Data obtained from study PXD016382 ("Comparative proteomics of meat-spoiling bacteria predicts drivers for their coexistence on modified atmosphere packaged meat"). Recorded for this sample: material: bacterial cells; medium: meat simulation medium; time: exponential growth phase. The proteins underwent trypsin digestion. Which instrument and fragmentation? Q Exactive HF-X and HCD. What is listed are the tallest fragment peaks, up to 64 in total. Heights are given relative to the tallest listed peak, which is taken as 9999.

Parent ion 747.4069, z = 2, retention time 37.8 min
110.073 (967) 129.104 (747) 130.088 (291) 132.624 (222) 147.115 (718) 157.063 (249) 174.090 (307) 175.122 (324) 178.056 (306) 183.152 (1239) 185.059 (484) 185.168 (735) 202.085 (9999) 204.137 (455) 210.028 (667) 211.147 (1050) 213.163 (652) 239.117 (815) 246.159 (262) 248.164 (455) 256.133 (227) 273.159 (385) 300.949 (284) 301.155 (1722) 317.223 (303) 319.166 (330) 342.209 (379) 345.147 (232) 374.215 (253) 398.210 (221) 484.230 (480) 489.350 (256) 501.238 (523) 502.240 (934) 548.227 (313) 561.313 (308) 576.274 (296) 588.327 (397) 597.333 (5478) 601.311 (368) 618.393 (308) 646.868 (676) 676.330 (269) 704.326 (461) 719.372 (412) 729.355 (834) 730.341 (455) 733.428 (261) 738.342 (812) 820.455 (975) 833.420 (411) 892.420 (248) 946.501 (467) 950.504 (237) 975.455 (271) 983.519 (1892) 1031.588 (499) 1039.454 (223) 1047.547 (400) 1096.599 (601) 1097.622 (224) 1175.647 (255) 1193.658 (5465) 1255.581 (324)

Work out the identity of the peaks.
147.115: y1 +K
248.164: y2 +T
489.350: y4 +KL
618.393: y5 +E
820.455: y7 +SD
983.519: y8 +Y
1096.599: y9 +L
1193.658: y10 +P
597.333: y10++
646.868: y11++ +V
202.085: b2 +SN
301.155: b3 +V
398.210: b4 +P
129.104: y1-H2O
130.088: y1-NH3
1175.647: y10-H2O
588.327: y10-H2O++
185.059: b2-NH3
174.090: a2
273.159: a3
183.152: int. PL-CO
211.147: int. PL
374.215: int. PLY
576.274: int. PLYSD

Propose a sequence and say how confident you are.
SNVPLYSDEKLTK
Confidence: 99%

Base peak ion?
The identity of the m/z 202.085 peak is b2: the first 2 residues (SN), charge 1+.

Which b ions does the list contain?
b2, b3 and b4.